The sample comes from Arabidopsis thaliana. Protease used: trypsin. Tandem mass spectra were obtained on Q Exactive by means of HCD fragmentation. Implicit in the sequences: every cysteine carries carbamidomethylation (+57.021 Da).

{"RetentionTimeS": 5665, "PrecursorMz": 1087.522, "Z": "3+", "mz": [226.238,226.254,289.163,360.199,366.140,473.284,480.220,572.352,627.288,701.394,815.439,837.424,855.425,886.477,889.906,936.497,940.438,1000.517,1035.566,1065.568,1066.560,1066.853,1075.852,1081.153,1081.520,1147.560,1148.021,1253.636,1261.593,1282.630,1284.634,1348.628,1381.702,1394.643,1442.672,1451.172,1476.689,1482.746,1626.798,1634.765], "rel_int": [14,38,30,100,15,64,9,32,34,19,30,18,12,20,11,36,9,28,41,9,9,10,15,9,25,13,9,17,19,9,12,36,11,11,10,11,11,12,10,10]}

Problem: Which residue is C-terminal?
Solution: Arginine (R).

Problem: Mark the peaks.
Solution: 289.16 y2, 360.20 y3, 473.28 y4, 572.35 y5, 701.39 y6, 815.44 y7, 886.48 y8, 1000.52 y9, 1147.56 y10, 1261.59 y11, 1348.63 y12, 1476.69 y13, 1634.77 y15, 889.91 y17++, 940.44 y18++, 480.22 b4, 627.29 b5, 837.42 b7, 936.50 b8, 1035.57 b9, 1253.64 b10, 1381.70 b11, 1482.75 b12, 1626.80 b14, 1394.64 b25++, 1451.17 b26++, 1284.63 y12-CH4SO, 1442.67 b26-NH3++, 1081.52 prec-H2O+++

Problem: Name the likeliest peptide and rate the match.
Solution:
#1 LNDHFPLVVW(+31.99)QTGSGTQSNM(+15.99)NANEVIANR (strong)

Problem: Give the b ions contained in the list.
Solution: b4, b5, b7, b8, b9, b10, b11, b12, b14, b25 and b26.

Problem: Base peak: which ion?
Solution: The peak at m/z 360.199 comes from y3, that is, the last 3 residues (ANR), charge 1+.